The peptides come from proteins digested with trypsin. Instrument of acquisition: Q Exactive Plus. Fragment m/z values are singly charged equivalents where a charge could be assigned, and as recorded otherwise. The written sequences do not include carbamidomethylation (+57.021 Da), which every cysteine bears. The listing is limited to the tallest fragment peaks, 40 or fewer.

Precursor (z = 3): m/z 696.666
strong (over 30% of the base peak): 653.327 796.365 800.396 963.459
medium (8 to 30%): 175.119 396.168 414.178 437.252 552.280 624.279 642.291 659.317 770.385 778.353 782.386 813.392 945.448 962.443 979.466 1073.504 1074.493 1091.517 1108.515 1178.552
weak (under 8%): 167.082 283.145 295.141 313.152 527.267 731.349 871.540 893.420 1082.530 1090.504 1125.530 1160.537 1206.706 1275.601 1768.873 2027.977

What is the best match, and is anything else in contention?
EFHLDK[+43.0058]PSQYFTDYVR 0.90

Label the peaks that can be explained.
y1+ at 175.119; internal PSQ-H2O at 295.141; internal PSQ at 313.152; b3-H2O+ at 396.168; b3+ at 414.178; y3+ at 437.252; b4+ at 527.267; y4+ at 552.280; b5-H2O+ at 624.279; b5+ at 642.291; y5+ at 653.327; y6-H2O+ at 782.386; b6-NH3+ at 796.365; y6+ at 800.396; b6+ at 813.392; b7-NH3+ at 893.420; y7-H2O+ at 945.448; y7+ at 963.459; b8-H2O+ at 979.466; y8-H2O+ at 1073.504; y8-NH3+ at 1074.493; y8+ at 1091.517; b9-NH3+ at 1108.515; b9+ at 1125.530; y9-H2O+ at 1160.537; y9+ at 1178.552; y10+ at 1275.601

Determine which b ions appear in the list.
b3, b4, b5, b6 and b9.

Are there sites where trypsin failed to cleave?
None were missed.

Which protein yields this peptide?
nitrate reductase (quinone) (narG, A0A0M7FS74), residues 317 to 332 (shared; other genes: 8).

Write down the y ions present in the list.
y1, y3, y4, y5, y6, y7, y8, y9 and y10.